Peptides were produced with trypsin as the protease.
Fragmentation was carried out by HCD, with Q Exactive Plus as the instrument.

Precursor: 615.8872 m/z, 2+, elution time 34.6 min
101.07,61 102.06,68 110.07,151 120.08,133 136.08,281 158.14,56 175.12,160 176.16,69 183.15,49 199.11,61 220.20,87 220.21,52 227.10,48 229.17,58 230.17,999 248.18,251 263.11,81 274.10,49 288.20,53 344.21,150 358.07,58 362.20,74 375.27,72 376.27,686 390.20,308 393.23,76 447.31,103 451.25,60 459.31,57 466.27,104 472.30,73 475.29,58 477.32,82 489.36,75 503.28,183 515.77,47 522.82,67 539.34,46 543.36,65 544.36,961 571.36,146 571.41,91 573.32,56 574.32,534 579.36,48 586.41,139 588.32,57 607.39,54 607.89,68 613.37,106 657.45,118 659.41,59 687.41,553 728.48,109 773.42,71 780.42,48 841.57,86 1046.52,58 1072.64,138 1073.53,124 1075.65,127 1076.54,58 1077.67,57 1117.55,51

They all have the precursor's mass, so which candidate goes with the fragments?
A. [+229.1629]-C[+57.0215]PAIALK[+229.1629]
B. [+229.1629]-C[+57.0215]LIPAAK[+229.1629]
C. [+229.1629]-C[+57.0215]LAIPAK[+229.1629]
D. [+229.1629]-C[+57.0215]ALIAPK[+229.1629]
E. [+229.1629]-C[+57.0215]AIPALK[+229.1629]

Answer: C
A count of matched b and y ions gives 4 for A, 6 for B, 10 for C, 7 for D and 6 for E.

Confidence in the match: almost certain
Matched peaks:
mz,ion
376.27,y(1)
447.31,y(2)
544.36,y(3)
657.45,y(4)
728.48,y(5)
841.57,y(6)
390.20,b(1)
503.28,b(2)
574.32,b(3)
687.41,b(4)
362.20,a(1)
475.29,a(2)
659.41,a(4)
230.17,tag ion